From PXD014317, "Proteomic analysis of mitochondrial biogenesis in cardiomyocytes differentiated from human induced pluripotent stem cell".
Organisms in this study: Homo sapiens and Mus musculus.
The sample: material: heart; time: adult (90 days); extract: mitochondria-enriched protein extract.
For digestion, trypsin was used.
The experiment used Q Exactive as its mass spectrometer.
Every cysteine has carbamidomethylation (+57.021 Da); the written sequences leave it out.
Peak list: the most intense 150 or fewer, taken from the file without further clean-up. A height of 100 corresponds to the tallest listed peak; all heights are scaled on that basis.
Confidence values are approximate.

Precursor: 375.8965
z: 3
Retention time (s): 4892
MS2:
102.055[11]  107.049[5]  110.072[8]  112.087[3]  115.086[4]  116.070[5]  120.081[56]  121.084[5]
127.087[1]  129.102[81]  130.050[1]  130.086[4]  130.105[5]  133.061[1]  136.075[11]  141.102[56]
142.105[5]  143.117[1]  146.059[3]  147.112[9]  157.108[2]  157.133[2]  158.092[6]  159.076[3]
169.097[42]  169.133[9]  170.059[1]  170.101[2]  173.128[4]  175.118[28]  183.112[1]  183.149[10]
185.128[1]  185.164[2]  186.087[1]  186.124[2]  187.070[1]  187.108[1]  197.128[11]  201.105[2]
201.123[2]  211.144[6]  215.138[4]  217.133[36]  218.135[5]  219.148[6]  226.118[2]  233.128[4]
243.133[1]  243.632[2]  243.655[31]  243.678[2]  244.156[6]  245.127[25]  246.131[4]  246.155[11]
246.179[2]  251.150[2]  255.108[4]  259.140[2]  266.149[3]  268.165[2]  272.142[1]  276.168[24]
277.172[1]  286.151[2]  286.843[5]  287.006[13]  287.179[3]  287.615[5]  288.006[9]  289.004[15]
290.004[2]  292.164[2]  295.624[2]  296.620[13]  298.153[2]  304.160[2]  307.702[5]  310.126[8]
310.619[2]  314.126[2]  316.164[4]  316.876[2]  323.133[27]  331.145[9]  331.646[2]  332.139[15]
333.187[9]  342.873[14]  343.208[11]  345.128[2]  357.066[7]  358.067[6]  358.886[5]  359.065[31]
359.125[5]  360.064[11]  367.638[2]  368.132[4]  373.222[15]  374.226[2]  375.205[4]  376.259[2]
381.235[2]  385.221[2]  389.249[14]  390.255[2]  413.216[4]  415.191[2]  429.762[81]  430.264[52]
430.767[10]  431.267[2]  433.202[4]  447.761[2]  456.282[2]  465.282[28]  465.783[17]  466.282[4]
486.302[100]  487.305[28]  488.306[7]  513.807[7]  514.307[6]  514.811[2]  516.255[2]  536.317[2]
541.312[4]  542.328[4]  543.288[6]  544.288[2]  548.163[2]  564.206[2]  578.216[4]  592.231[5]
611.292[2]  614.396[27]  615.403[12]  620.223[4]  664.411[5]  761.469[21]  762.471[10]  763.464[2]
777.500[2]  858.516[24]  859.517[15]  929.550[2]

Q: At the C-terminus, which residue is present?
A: R, that is, arginine.

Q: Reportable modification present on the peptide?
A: Nope.

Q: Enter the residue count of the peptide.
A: The peptide has 10 residues.

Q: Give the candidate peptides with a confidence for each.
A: VPAPFKPITR - confident, 99%

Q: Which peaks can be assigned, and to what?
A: 112.087: immonium R-NH3 | 120.081: immonium F | 121.084: immonium F M+1 | 141.102: int. PA-CO | 142.105: int. PA-CO M+1 | 157.108: y1-H2O | 158.092: y1-NH3 | 169.097: int. PA | 169.133: a2 | 170.101: int. PA M+1 | 175.118: y1 | 183.149: int. PI-CO | 186.124: y3-H2O++ | 197.128: b2 | 211.144: int. PI | 215.138: int. IT | 217.133: int. PF-CO | 218.135: int. PF-CO M+1 | 243.655: y4++ | 244.156: y4++ M+1 | 245.127: int. PF | 246.131: int. PF M+1 | 259.140: y2-NH3 | 266.149: int. PAP | 268.165: b3 | 276.168: y2 | 277.172: y2 M+1 | 286.843: y7+++ | 287.179: y7+++ M+1 | 307.702: y5++ | 316.164: int. APF | 342.873: y9+++ | 343.208: y9+++ M+1 | 373.222: int. PFK | 374.226: int. PFK M+1 | 381.235: y6++ | 389.249: y3 | 390.255: y3 M+1 | 413.216: int. PAPF | 429.762: y7++ | 430.264: y7++ M+1 | 430.767: y7++ M+2 | 431.267: y7++ M+3 | 465.282: y8++ | 465.783: y8++ M+1 | 466.282: y8++ M+2 | 486.302: y4 | 487.305: y4 M+1 | 488.306: y4 M+2 | 513.807: y9++ | 514.307: y9++ M+1 | 514.811: y9++ M+2 | 541.312: int. PAPFK | 614.396: y5 | 615.403: y5 M+1 | 761.469: y6 | 762.471: y6 M+1 | 858.516: y7 | 859.517: y7 M+1 | 929.550: y8